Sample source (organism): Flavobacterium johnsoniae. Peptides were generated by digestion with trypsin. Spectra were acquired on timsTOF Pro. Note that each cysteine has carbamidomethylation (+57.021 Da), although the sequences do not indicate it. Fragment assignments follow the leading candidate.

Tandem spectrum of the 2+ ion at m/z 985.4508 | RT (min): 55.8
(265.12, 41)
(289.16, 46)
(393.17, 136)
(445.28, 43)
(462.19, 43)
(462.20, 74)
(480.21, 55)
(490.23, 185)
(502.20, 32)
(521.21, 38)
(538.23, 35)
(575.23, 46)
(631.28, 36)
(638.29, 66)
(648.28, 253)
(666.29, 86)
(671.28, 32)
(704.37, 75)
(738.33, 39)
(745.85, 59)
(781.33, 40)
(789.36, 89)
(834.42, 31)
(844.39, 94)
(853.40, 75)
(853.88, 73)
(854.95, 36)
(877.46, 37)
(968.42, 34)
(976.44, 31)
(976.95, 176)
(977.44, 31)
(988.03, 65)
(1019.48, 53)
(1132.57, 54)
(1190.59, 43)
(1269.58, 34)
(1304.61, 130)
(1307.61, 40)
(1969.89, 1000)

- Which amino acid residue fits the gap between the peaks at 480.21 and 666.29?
  A gap of 186.08 fits tryptophan (W), residue mass 186.08.

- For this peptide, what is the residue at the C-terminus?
  The residue is arginine (R).

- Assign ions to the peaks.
  289.16 = y2 +NR, 490.23 = y4 +NS, 704.37 = y6 +TL, 1019.48 = y9 +DAE, 1132.57 = y10 +I, 1304.61 = y12 +N(deam)G, 745.85 = y13^2 +W, 789.36 = y14^2 +S, 853.40 = y15^2 +Q, 265.12 = b2 +TY, 393.17 = b3 +Q, 480.21 = b4 +S, 666.29 = b5 +W, 781.33 = b6 +N(deam), 844.39 = y15-H2O^2, 462.20 = b4-H2O, 648.28 = b5-H2O, 638.29 = a5, 976.44 = precursor-H2O^2, 976.95 = precursor-NH3^2, 1969.89 = precursor

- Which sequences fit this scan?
  TYQSWN(deam)GIDAETLNSNR
Probability correct: 95%

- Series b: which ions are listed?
  b2, b3, b4, b5 and b6.

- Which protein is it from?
  TonB-dependent receptor (BKM63_08930, A0A1J7BWE3), residues 263 to 279 (other genes whose proteins hold it: 1).